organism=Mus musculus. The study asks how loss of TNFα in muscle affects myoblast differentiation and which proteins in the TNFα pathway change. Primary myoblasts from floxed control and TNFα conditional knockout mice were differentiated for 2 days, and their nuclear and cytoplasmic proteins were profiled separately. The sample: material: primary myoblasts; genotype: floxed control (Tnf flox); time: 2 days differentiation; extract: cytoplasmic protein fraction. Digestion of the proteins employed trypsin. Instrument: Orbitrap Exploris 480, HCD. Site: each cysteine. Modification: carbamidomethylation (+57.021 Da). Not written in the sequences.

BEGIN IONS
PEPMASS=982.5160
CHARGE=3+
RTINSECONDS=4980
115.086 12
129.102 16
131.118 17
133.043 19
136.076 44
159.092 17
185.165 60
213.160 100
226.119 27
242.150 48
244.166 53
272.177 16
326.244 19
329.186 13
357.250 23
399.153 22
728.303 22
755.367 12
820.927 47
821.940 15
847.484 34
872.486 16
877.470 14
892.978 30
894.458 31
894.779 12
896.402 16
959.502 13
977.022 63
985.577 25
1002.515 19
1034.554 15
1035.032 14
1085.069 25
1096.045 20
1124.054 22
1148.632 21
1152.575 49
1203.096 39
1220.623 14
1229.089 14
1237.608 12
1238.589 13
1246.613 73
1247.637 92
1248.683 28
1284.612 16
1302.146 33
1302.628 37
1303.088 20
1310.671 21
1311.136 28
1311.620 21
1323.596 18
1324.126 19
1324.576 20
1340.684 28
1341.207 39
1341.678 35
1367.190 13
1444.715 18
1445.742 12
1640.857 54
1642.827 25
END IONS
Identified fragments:
* 244.166 = y2
* 357.250 = y3
* 1220.623 = y10
* 1444.715 = y12
* 1640.857 = y14
* 820.927 = y14 2+
* 877.470 = y15 2+
* 1002.515 = y17 2+
* 1124.054 = y20 2+
* 1152.575 = y21 2+
* 1203.096 = y22 2+
* 1246.613 = y23 2+
* 1367.190 = y25 2+
* 213.160 = b2
* 326.244 = b3
* 1237.608 = b23 2+
* 129.102 = y1-H2O
* 1340.684 = y11-NH3
* 185.165 = a2
* 242.150 = IQ internal
* 133.043 = Imm-C(cam)
* 136.076 = Imm-Y
* 1341.678 = y11-NH3 isotope
Peptide call: LVIQSTGGGESYLPVSHTCFNLLDLPK
Confidence: very likely, 90%
Next best: none
Mods: only the fixed ones
Molecular formula: C132H209N33O41S
Calculated mass: 2944.5004 Da
Precursor mass error: +8.7 ppm
Share of listed intensity explained: 46%
Bonds covered: 14 of 26
Observed mass: 2944.526 Da
Stretches of unproven order: L1-V2, G8-E10, S11-Y12, P14-V15, S16-H17, T18-L23, P26-K27